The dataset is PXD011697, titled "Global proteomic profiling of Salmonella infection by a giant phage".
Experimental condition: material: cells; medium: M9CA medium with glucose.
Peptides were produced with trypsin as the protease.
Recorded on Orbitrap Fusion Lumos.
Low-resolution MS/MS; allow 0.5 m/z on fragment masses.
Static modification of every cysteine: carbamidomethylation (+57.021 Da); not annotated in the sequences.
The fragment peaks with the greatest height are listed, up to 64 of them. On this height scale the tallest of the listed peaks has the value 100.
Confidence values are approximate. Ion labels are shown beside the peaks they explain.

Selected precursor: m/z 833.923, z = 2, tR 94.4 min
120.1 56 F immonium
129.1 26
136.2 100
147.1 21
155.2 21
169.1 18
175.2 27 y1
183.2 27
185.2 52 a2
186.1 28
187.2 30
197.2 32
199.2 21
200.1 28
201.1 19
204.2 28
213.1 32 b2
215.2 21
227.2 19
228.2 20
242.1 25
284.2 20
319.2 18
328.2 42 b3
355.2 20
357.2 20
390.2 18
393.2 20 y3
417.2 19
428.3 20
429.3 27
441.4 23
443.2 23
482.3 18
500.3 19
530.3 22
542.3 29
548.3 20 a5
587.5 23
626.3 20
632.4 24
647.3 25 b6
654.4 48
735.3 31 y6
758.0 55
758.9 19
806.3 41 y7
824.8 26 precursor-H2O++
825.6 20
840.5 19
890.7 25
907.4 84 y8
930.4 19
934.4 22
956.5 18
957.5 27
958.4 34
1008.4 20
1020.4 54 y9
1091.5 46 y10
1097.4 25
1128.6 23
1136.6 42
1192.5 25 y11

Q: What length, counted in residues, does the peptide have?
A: It contains 15 residues.

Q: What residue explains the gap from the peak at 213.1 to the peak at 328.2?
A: The spacing comes out at 115.1. That corresponds to aspartate (D), residue mass 115.0.

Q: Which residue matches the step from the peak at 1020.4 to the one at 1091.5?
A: The spacing comes out at 71.1. That corresponds to alanine (A), residue mass 71.0.

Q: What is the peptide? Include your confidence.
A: LVDFTALTANLDMSR, 90%

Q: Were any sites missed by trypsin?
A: Missed sites: 0.